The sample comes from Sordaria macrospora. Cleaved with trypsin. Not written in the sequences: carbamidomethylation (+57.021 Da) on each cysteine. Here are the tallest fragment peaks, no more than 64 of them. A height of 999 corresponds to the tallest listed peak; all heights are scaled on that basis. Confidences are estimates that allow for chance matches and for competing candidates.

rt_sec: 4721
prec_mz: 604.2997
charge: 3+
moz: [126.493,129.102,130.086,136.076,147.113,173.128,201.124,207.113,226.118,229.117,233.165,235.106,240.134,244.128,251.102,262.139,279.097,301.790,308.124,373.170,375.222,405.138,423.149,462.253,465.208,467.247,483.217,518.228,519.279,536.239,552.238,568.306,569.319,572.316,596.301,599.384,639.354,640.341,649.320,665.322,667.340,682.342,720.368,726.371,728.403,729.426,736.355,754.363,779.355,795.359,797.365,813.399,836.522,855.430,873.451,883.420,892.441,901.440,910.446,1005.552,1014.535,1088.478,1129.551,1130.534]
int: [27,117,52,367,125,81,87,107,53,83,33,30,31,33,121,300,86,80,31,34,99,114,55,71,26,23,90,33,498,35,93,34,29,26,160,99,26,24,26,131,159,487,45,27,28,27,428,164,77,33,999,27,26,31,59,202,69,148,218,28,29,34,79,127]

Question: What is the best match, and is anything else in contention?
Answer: (pyro)-QADKGLASFLDYGSIDK (confidence 0.99)

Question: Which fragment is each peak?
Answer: 129.102 y1-H2O+; 130.086 y1-NH3+; 136.076 imm. Y; 147.113 y1+; 173.128 internal-SI-CO; 201.124 internal-SI; 207.113 internal-SF-CO; 229.117 internal-LD; 235.106 internal-SF; 244.128 y2-H2O+; 251.102 internal-DY-CO; 262.139 y2+; 279.097 internal-DY; 308.124 internal-YGS; 373.170 internal-GSID; 375.222 y3+; 423.149 internal-DYGS; 462.253 y4+; 465.208 b5-H2O+; 483.217 b5+; 519.279 y5+; 568.306 a6+; 596.301 b6+; 649.320 b7-H2O+; 665.322 y6-NH3+; 667.340 b7+; 682.342 y6+; 726.371 a8+; 736.355 b8-H2O+; 754.363 b8+; 779.355 y7-H2O+; 797.365 y7+; 883.420 b9-H2O+; 892.441 y8-H2O+; 901.440 b9+; 910.446 y8+; 1014.535 b10+; 1129.551 b11+